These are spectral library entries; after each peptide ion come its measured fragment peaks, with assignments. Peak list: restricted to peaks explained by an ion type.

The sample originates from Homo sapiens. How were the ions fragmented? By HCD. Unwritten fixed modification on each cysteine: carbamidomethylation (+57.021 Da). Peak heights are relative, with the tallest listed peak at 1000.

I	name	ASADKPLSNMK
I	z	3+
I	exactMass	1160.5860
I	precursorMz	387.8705
129.1027,1000 y1-H2O
689.3668,499 y6
84.0816,493 immonium K-NH3
131.0820,420 a2
147.1132,213 y1
159.0768,211 b2
86.0972,200 immonium L/I
545.7850,150 y10++
130.0865,102 y1-NH3
502.2679,98 y9++
479.2313,84 y4
409.2315,73 y7++
87.0561,72 immonium N
104.0535,70 immonium M
466.7487,62 y8++
592.3127,46 y5
456.2097,46 b5-NH3
392.1955,42 y3
426.2722,41 internal KPLS
278.1546,39 y2
412.2190,39 internal ADKP
671.3503,38 y6-H2O
$$$$
Match probability: 99%